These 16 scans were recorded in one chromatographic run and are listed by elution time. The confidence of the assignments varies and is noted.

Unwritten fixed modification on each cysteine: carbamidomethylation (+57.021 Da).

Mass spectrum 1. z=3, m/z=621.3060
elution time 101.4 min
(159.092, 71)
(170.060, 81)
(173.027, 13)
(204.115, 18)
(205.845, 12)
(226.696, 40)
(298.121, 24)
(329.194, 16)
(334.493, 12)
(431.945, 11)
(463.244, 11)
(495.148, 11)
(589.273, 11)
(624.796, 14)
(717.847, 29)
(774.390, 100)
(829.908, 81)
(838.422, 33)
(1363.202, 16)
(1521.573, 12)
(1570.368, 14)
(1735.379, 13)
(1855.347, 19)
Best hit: WQLSVATEQPELEGPR, carrying a sodium ion in place of a proton (+21.982 Da) at an undetermined site
Assignment confidence: 40%
Close rivals: none of these (60%)
Precursor neutral mass: 1860.896 Da
Ions assigned: 774.390: y14(2+), 829.908: y15-NH3(2+), 159.092: immonium W, 838.422: y15(2+), 717.847: y13(2+), 298.121: b2-NH3, 329.194: y3, 624.796: y11(2+), 463.244: y8(2+), 589.273: y10(2+)

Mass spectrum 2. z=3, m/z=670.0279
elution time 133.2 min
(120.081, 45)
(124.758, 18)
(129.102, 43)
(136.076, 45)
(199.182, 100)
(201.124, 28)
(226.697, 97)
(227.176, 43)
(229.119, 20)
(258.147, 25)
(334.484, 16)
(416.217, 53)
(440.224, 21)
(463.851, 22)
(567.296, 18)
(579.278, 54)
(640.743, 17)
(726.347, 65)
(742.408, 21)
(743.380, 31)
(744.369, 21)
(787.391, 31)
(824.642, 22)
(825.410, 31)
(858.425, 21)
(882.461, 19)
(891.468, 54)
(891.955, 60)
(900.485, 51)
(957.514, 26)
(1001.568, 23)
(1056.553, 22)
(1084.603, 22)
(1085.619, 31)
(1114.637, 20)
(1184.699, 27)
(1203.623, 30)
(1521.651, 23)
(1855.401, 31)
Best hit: IISSDRDLLAVVFYGT(-18.01)EK
Assignment confidence: 65%
Close rivals: IISSDRDLLAVVFYGTE(-18.01)K (20%)
Too few site-determining ions to place the modification firmly.
Protein match: X-ray repair cross-complementing protein 6 (XRCC6, P12956)
Precursor neutral mass: 2007.062 Da
Ions assigned (first sequence): 199.182: a2, 726.347: y6, 891.468: y16(2+), 579.278: y5, 416.217: y4, 900.485: b8, 136.076: immonium Y, 120.081: immonium F, 129.102: y1-H2O, 227.176: b2, 787.391: b7, 825.410: y7, 201.124: int IS, 258.147: y2-H2O, 1084.603: b10, 229.119: int DL, 882.461: b8-H2O

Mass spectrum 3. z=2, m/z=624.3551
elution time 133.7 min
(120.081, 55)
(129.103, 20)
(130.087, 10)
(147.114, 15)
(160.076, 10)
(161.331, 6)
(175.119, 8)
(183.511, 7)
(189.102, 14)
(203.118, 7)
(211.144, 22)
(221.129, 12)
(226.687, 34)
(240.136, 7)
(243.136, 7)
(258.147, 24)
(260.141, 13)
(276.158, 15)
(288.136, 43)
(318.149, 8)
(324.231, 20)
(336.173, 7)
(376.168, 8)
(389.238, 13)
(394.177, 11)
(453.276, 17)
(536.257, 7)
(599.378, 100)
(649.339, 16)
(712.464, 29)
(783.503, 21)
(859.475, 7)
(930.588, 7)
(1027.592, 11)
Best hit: T(-18.01)FSFAIPLIEK
Assignment confidence: 50%
Close rivals: TFS(-18.01)FAIPLIEK (40%)
Too few site-determining ions to place the modification firmly.
Protein match: Nucleolar RNA helicase 2 (DDX21, Q9NR30)
Precursor neutral mass: 1246.696 Da
Ions assigned (first sequence): 599.378: y5, 120.081: immonium F, 712.464: y6, 258.147: y2-H2O, 211.144: int IP, 783.503: y7, 129.103: y1-H2O, 324.231: int IPL, 453.276: int PLIE, 649.339: b6, 276.158: y2, 147.114: y1, 389.238: y3, 130.087: y1-NH3, 318.149: b3, 536.257: b5, 243.136: int IE, 859.475: b8, 203.118: a2

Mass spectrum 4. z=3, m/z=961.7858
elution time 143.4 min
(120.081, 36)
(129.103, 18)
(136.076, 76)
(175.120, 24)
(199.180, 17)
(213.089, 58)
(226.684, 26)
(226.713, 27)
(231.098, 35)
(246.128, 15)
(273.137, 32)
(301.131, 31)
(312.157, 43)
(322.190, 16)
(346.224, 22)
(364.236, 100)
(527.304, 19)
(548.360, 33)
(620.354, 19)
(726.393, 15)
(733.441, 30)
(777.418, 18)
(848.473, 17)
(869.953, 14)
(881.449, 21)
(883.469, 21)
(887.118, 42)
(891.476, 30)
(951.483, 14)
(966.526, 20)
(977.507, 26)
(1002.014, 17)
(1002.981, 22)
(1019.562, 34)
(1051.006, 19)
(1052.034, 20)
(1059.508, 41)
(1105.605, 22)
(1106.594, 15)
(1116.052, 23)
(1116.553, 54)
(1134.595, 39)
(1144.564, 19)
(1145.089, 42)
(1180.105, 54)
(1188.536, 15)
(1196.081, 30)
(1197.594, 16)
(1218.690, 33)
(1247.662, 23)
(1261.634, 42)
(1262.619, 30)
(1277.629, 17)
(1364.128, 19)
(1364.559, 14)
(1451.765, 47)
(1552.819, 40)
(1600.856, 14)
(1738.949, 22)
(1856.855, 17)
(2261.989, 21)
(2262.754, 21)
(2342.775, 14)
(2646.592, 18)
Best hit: ETVYCLNDDDET(-18.01)EVLKEDIIQGFR
Assignment confidence: 20%
Close rivals: ETVYCLND(-18.01)DDETEVLKEDIIQGFR (15%); ETVYCLNDD(-18.01)DETEVLKEDIIQGFR (15%); ETVYCLNDDD(-18.01)ETEVLKEDIIQGFR (15%); none of these (35%)
Too few site-determining ions to place the modification firmly.
Precursor neutral mass: 2882.336 Da
Ions assigned (first sequence): 136.076: immonium Y, 213.089: b2-H2O, 1116.553: y19(2+) iso1, 312.157: b3-H2O, 1059.508: y18(2+), 120.081: immonium F, 231.098: b2, 1218.690: y10, 733.441: y6, 977.507: y8, 175.120: y1, 1116.052: y19(2+), 1105.605: y9, 620.354: y5, 848.473: y7, 322.190: y2

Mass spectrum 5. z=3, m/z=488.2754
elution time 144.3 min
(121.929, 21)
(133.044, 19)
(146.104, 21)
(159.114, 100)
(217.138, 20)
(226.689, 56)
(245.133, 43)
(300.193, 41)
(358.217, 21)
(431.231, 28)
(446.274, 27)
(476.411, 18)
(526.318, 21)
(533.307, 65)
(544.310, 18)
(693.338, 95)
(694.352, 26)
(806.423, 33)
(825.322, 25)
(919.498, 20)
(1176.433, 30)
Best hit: SVLMLIICSSAVR(+14.02)
Assignment confidence: 85%
Close rivals: none of these (15%)
Modified residues: methylation on R13
Chemical formula: C63H115N17O18S2
Theoretical neutral mass: 1461.8047 Da
Protein match: Protein CMSS1 (CMSS1, Q9BQ75)
Precursor neutral mass: 1461.804 Da
Order not shown by the fragments: S1-L3, S10-R13
Ions assigned: 159.114: a2, 693.338: y6, 533.307: y5, 245.133: int LM, 300.193: b3, 806.423: y7, 431.231: b4, 446.274: y4, 358.217: int LML, 919.498: y8, 217.138: int LM-CO, 133.044: immonium C(cam)

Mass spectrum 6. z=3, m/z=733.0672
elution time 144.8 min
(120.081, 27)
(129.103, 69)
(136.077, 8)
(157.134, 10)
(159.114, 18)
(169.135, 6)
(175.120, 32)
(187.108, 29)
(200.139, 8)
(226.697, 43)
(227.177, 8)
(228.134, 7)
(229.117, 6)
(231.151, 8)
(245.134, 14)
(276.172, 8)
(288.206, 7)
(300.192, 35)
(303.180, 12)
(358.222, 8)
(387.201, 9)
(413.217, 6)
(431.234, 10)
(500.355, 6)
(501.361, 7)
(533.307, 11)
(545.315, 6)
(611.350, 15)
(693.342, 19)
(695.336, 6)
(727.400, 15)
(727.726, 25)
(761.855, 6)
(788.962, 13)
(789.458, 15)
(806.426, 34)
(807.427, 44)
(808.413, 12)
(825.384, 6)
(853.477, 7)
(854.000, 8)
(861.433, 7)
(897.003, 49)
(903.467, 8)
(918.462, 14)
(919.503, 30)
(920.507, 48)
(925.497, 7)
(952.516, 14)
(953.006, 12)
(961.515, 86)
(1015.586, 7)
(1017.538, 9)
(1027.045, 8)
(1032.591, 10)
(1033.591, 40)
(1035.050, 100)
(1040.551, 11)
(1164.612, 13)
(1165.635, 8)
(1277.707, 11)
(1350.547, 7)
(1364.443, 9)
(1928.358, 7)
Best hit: KFESEILEAISQNSVVIIR + a sodium ion in place of a proton (+21.982 Da) (site open)
Assignment confidence: 90%
Protein match: ATP-dependent RNA helicase A (DHX9, Q08211)
Precursor neutral mass: 2196.180 Da
Ions assigned: 1035.050: y18(2+), 961.515: y17(2+), 897.003: y16(2+), 175.120: y1, 120.081: immonium F, 789.458: y14(2+) iso1, 727.400: precursor-NH3(3+), 952.516: y17-H2O(2+), 788.962: y14(2+), 1164.612: b10-H2O, 953.006: y17-NH3(2+), 387.201: b3-H2O, 276.172: b2, 1015.586: y9, 853.477: y15(2+), 288.206: y2, 500.355: y4

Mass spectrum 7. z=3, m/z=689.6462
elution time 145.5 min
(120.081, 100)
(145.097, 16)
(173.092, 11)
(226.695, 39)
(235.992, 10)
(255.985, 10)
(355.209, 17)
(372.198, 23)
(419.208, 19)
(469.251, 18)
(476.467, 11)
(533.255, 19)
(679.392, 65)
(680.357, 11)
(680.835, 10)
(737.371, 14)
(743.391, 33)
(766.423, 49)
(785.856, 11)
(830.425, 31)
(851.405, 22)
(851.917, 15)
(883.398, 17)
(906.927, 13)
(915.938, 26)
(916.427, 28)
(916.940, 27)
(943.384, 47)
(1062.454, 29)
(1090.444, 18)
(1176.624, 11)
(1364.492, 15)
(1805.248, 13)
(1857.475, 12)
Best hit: ATENDIYNFFSPLNPM(+15.99)R with a sodium ion in place of a proton (+21.982 Da); the site is not settled
Assignment confidence: 90%
Protein match: Heterogeneous nuclear ribonucleoprotein H2 (HNRNPH2, P55795)
Precursor neutral mass: 2065.917 Da
Ions assigned: 120.081: immonium F, 679.392: y6-CH4SO, 766.423: y7-CH4SO, 943.384: b8, 743.391: y6, 830.425: y7, 1062.454: a9, 372.198: y6(2+), 851.405: y14-CH4SO(2+), 533.255: y4, 419.208: y3, 469.251: y4-CH4SO, 1090.444: b9, 883.398: y14(2+), 355.209: y3-CH4SO, 145.097: a2, 173.092: b2

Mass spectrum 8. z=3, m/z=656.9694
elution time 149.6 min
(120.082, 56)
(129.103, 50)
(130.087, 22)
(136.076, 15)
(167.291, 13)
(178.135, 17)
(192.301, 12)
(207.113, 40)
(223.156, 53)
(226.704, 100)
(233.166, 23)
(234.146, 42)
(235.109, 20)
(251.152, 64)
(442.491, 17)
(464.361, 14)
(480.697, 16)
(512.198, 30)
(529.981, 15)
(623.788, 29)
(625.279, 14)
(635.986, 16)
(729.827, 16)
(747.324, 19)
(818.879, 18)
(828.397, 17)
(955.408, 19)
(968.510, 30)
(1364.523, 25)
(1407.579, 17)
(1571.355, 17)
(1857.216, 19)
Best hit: HLM(+15.99)LPDFDLLEDIESK with a calcium ion in place of two protons (+37.947 Da); the site is not settled
Assignment confidence: 40%
Close rivals: none of these (60%)
Precursor neutral mass: 1967.886 Da
Ions assigned: 251.152: b2, 120.082: immonium F, 223.156: a2, 129.103: y1-H2O, 234.146: y2, 512.198: b8(2+), 623.788: y10(2+), 130.087: y1-NH3, 747.324: b12(2+), 729.827: y12(2+), 625.279: b10(2+)

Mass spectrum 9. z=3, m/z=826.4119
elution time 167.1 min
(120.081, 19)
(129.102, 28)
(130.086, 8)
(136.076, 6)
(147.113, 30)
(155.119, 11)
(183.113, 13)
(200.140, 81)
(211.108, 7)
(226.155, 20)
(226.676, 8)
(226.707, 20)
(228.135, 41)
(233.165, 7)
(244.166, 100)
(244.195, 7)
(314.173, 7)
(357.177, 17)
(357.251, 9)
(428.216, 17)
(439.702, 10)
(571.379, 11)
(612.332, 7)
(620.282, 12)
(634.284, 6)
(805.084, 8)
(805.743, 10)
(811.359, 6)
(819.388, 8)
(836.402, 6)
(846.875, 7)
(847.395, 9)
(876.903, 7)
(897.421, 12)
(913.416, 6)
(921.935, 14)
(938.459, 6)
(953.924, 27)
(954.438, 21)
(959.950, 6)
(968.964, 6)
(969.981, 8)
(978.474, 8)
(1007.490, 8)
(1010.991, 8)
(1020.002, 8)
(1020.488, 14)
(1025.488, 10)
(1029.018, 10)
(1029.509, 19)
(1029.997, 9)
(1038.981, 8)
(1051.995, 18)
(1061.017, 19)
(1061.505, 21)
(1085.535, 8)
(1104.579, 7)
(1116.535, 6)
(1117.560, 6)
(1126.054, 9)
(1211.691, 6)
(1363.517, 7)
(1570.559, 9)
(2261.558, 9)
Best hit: NLEALALDLM(+15.99)EPEQAVDLTLPK with a calcium ion in place of two protons (+37.947 Da) (unlocalised)
Assignment confidence: 40%
Close rivals: none of these (60%)
Precursor neutral mass: 2476.214 Da
Ions assigned: 244.166: y2, 200.140: a2, 228.135: b2, 147.113: y1, 129.102: y1-H2O, 226.155: y2-H2O, 1061.017: y19(2+), 357.177: b3, 428.216: b4, 571.379: y5, 1025.488: y18(2+), 357.251: y3, 130.086: y1-NH3, 211.108: b2-NH3, 876.903: y15(2+), 314.173: int LEA, 612.332: b6, 959.950: y17-H2O(2+), 968.964: y17(2+), 1116.535: y20-H2O(2+)

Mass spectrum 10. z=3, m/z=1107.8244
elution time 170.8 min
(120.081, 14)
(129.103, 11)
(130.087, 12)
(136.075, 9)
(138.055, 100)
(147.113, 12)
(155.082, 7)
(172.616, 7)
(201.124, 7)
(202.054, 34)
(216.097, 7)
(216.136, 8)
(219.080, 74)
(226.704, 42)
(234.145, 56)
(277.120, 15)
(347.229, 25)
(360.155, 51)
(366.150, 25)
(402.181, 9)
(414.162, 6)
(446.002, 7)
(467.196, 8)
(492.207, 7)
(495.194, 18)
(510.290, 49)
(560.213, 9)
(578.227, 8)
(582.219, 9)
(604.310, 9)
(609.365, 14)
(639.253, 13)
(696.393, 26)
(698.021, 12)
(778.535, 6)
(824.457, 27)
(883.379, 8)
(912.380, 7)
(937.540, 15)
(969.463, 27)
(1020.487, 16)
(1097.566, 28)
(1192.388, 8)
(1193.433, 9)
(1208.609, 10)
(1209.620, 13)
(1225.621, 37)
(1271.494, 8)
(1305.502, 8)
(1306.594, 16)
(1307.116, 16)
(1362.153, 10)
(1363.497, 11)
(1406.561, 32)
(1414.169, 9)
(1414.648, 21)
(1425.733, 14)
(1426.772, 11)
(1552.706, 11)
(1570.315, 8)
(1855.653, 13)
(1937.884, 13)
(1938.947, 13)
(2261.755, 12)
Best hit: AM(+15.99)FESQSEDELTPFDMSIQCIQSVYISK with a sodium ion in place of a proton (+21.982 Da); the site is not settled
Assignment confidence: 90%
Protein match: X-ray repair cross-complementing protein 6 (XRCC6, P12956)
Precursor neutral mass: 3320.451 Da
Ions assigned: 219.080: b2, 234.145: y2, 360.155: int PFD, 510.290: y4, 1225.621: y10, 1406.561: b12, 1097.566: y9, 824.457: y7, 696.393: y6, 347.229: y3, 366.150: b3, 495.194: b4, 1306.594: y22(2+), 937.540: y8, 277.120: int FE, 609.365: y5, 120.081: immonium F, 1425.733: y12, 1209.620: y10-NH3 iso1, 147.113: y1, 130.087: y1-NH3, 129.103: y1-H2O, 1208.609: y10-NH3, 604.310: y10-H2O(2+), 582.219: b5, 402.181: int IQC, 136.075: immonium Y, 1414.169: y24(2+), 1305.502: b11, 216.136: y2-H2O, 1192.388: b10, 467.196: a4, 578.227: int PFDMS, 492.207: int FESQ, 155.082: b2-CH4SO, 216.097: int SQ, 201.124: int SI

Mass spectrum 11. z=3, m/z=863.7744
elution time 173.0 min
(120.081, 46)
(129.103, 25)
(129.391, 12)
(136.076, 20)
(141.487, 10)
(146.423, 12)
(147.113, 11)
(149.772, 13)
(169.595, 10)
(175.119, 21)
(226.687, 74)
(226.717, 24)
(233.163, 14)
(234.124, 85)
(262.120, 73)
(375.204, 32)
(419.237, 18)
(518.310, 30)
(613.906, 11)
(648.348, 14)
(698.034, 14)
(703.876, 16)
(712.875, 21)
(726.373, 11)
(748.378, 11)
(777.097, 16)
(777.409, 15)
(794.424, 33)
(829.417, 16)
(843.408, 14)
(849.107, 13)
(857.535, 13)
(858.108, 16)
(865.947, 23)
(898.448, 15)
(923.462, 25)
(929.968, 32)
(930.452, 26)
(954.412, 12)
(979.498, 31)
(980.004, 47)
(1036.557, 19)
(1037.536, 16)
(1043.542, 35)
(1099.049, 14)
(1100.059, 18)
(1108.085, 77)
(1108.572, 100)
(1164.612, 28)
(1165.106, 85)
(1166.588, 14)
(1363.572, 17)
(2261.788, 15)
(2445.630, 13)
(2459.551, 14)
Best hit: NFIEKVEALTKEELEFEVPFR with a sodium ion in place of a proton (+21.982 Da) (unlocalised)
Assignment confidence: 90%
Protein match: FACT complex subunit SPT16 (SUPT16H, Q9Y5B9)
Precursor neutral mass: 2588.301 Da
Ions assigned: 234.124: a2, 1108.085: y18(2+), 262.120: b2, 980.004: y16(2+) iso1, 120.081: immonium F, 1043.542: y17(2+), 794.424: y6, 929.968: y15(2+), 375.204: b3, 979.498: y16(2+), 518.310: y4, 1164.612: y19(2+), 923.462: y7, 712.875: b12(2+), 175.119: y1, 1036.557: y8, 419.237: y3, 703.876: b12-H2O(2+), 858.108: precursor-NH3(3+), 898.448: b15(2+), 777.409: b13(2+), 648.348: b11(2+), 1099.049: y18-H2O(2+)

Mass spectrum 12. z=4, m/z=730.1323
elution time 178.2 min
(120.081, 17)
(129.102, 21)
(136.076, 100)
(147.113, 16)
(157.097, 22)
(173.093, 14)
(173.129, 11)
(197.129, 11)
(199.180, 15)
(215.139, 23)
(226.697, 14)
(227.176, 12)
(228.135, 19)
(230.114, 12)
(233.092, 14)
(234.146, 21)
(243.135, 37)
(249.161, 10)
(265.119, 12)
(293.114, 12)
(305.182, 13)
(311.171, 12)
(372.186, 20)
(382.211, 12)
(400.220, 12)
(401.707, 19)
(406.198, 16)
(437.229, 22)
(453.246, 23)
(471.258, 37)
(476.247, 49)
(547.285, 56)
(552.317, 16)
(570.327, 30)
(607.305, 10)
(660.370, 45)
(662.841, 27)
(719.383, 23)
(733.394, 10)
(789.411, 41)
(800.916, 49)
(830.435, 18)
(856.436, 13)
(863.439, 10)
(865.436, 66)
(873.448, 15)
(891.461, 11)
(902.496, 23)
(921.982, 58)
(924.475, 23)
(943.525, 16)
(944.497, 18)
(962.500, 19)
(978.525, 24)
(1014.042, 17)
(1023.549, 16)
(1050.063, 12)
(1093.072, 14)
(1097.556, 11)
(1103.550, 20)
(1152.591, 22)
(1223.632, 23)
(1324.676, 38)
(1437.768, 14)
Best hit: VGATAAVYSAAILEYLTAEVLELAGNASK plus a sodium ion in place of a proton (+21.982 Da), site not determined
Assignment confidence: 90%
Precursor neutral mass: 2916.500 Da
Ions assigned: 136.076: immonium Y, 865.436: y16(2+), 921.982: y17(2+), 547.285: y6, 800.916: y15(2+), 476.247: y5, 660.370: y7, 1324.676: y13, 471.258: b6, 243.135: int LE, 570.327: b7, 662.841: y13(2+), 978.525: y18(2+), 719.383: y14(2+), 1223.632: y12, 215.139: int LT, 924.475: y9, 453.246: b6-H2O, 157.097: b2, 1152.591: y11, 234.146: y2, 129.102: a2, 228.135: b3, 962.500: b11, 1014.042: y19(2+), 147.113: y1, 406.198: y8(2+), 552.317: b7-H2O, 1023.549: y10, 199.180: int IL-CO, 873.448: b10-H2O, 173.093: int AT, 1437.768: y14, 1093.072: y21(2+), 856.436: y16-H2O(2+), 305.182: y3, 382.211: b5-H2O, 230.114: y5-NH3(2+), 400.220: b5, 265.119: int EY-CO, 293.114: int EY, 311.171: b4-H2O, 227.176: int IL, 891.461: b10, 197.129: int LT-H2O, 733.394: b8

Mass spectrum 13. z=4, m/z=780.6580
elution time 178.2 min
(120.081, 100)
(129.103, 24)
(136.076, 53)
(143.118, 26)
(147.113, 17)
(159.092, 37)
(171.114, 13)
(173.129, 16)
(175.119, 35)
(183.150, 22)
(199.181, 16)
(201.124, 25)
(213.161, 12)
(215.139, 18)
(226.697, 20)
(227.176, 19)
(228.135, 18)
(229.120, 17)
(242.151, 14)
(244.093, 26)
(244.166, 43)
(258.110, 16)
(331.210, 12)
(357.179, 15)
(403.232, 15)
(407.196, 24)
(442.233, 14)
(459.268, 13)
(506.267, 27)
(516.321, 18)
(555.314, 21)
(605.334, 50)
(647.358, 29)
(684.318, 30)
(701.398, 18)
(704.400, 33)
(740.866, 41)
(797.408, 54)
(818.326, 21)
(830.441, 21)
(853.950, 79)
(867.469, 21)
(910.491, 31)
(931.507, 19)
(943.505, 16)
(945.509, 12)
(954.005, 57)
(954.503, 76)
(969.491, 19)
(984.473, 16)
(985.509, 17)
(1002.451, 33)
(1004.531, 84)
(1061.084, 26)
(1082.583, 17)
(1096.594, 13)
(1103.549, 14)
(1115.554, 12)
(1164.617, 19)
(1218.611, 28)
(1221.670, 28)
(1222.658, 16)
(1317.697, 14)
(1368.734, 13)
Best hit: GLIDGVVEADLVEALQEFGPISYVVVM(+31.99)PK
Assignment confidence: 90%
Modified residues: dioxidation on M27
Chemical formula: C142H227N31O45S
Theoretical neutral mass: 3118.6148 Da
Protein match: Heterogeneous nuclear ribonucleoprotein L (HNRNPL, P14866)
Precursor neutral mass: 3118.603 Da
Order not shown by the fragments: G1-L2, I3-V6, V7-D10, V12-E17, G19-I21
Ions assigned: 120.081: immonium F, 954.503: y8, 136.076: immonium Y, 605.334: y5, 244.166: y2, 740.866: y13-NH3(2+), 704.400: y6, 1221.670: y11, 506.267: y4, 143.118: a2, 129.103: y1-H2O, 407.196: y3, 867.469: y7, 555.314: b6, 969.491: b10, 147.113: y1, 1082.583: b11, 442.233: int EALQ, 171.114: b2, 1368.734: y12

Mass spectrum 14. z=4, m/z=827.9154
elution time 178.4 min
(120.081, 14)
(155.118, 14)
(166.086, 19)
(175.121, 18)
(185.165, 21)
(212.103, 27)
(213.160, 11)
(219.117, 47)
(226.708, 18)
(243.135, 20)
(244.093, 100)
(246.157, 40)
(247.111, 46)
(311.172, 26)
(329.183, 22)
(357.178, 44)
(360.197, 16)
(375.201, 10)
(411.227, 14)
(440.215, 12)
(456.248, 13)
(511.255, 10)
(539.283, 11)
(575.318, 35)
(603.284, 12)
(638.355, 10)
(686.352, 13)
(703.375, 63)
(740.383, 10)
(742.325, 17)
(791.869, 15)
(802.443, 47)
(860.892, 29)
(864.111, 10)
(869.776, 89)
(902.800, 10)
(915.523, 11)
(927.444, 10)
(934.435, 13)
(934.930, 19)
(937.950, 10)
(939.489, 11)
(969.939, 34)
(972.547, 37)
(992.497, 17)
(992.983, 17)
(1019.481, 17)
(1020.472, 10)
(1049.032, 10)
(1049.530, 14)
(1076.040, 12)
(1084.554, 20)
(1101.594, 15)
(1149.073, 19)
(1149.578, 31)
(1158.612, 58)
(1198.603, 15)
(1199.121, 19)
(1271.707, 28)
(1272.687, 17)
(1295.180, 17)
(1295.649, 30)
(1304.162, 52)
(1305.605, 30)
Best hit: GGELVM(+15.99)VPNVEAILEDFAVLGEGLVQTVEAR with a calcium ion in place of two protons (+37.947 Da); the site is not settled
Assignment confidence: 90%
Protein match: Nucleolar protein 6 (NOL6, Q9H6R4)
Precursor neutral mass: 3307.632 Da
Ions assigned: 244.093: b3, 703.375: y6, 1158.612: y11, 1304.162: y24(2+), 802.443: y7, 219.117: int VM(+15.99)-CO, 247.111: int VM(+15.99), 357.178: b4, 246.157: y2, 972.547: y9, 575.318: y5, 1149.578: y21(2+) iso1, 1295.649: y24-NH3(2+), 1271.707: y12, 212.103: int PN, 311.172: int VPN, 329.183: a4, 185.165: int LV-CO, 243.135: int EL, 1084.554: y20(2+), 1149.073: y21(2+), 175.121: y1, 992.497: y18(2+), 360.197: int LVM(+15.99), 1198.603: y22(2+), 1101.594: y10, 1049.530: y19(2+) iso1, 120.081: immonium F, 686.352: y6-NH3, 456.248: b5, 603.284: b6, 1076.040: y20-NH3(2+), 440.215: int PNVE, 213.160: int LV, 539.283: b6-CH4SO, 915.523: y8, 375.201: y3, 927.444: y17-NH3(2+), 1049.032: y19(2+), 638.355: b7-CH4SO, 511.255: int PNVEA

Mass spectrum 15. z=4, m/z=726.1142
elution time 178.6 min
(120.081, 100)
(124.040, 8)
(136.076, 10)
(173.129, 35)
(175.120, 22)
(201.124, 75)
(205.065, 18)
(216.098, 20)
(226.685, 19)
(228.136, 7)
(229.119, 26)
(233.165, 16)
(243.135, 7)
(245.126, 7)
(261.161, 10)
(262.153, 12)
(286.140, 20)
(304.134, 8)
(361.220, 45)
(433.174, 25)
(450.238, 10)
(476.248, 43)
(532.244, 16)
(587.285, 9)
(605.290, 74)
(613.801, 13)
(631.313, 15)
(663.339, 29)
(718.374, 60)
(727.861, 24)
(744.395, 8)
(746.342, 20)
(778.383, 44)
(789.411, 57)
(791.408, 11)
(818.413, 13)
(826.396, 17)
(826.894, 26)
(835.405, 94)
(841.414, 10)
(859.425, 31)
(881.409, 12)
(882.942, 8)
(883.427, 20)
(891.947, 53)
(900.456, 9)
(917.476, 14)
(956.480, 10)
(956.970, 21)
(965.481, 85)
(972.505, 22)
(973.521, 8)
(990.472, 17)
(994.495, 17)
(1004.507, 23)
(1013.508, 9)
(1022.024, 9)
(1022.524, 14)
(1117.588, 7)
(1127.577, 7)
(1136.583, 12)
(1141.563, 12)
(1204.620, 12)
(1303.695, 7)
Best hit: DLGM(+15.99)VVDLIFLNTEVSLSQALEDVSR and a sodium ion in place of a proton (+21.982 Da), position not fixed by the fragments
Assignment confidence: 90%
Protein match: Nuclear receptor coactivator 5 (NCOA5, Q9HCD5)
Precursor neutral mass: 2900.428 Da
Ions assigned: 120.081: immonium F, 835.405: y15(2+), 965.481: y17(2+), 201.124: a2, 605.290: y5, 718.374: y6, 789.411: y7, 891.947: y16(2+), 361.220: y3, 778.383: y14(2+), 476.248: y4, 859.425: b8, 826.894: y15-NH3(2+), 229.119: b2, 433.174: b4, 727.861: y13(2+), 1004.507: y9, 175.120: y1, 972.505: b9, 956.970: y17-NH3(2+), 746.342: b7, 286.140: b3, 216.098: int NT, 883.427: y16-NH3(2+), 205.065: int GM(+15.99), 826.396: y15-H2O(2+), 233.165: int IF-CO, 532.244: b5, 631.313: b6, 1022.524: y18(2+) iso1, 917.476: y8, 1204.620: y11, 262.153: y2, 261.161: int IF, 841.414: b8-H2O, 450.238: y8-H2O(2+), 956.480: y17-H2O(2+), 587.285: y5-H2O, 1022.024: y18(2+), 1013.508: y18-NH3(2+), 882.942: y16-H2O(2+), 304.134: int GM(+15.99)V, 1127.577: y20-NH3(2+), 228.136: int LN, 1303.695: y12, 245.126: y2-NH3, 1117.588: y10, 243.135: int LE

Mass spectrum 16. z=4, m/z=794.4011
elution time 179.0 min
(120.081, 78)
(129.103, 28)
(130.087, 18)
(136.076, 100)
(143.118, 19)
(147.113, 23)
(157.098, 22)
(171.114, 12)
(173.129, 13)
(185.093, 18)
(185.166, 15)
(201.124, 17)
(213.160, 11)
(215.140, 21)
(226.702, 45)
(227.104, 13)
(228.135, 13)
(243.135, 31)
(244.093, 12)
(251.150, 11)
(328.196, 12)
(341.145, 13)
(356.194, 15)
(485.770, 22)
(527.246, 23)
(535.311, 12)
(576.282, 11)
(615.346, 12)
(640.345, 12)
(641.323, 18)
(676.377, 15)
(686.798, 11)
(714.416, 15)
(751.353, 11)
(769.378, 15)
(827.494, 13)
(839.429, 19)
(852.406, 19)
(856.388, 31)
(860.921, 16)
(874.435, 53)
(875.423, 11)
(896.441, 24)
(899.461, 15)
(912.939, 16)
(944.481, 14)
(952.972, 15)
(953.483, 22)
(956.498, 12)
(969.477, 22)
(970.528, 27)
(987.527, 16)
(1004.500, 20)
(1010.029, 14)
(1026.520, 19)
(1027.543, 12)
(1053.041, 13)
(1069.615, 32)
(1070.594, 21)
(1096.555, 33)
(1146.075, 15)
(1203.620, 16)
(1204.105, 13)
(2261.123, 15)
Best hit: SPENVIETISSLLASVTLDLSQYAMDIVK with a calcium ion in place of two protons (+37.947 Da) (unlocalised)
Assignment confidence: 40%
Close rivals: none of these (60%)
Precursor neutral mass: 3173.575 Da
Ions assigned: 136.076: immonium Y, 1096.555: y20(2+), 129.103: y1-H2O, 896.441: y16(2+), 147.113: y1, 527.246: b5, 953.483: y17(2+) iso1, 157.098: a2, 852.406: b8-H2O, 839.429: y7, 185.093: b2, 130.087: y1-NH3, 860.921: y15(2+), 1203.620: y22(2+), 952.972: y17(2+), 769.378: b7, 676.377: y6, 944.481: y17-NH3(2+), 1053.041: y19(2+), 341.145: int PEN, 640.345: b6, 751.353: b7-H2O

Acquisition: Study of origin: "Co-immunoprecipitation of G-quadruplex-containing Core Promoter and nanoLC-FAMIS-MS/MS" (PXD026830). Species of origin: Homo sapiens. Recorded for this sample: strain: HEK293T; material: nuclear extract; extract: pull-down with biotinylated G4-containing core promoter DNA; treatment: TMPyP4; dose: 20 µM. The enzyme used for digestion was trypsin. Instrument used: Orbitrap Exploris 480. Fragmentation used: HCD.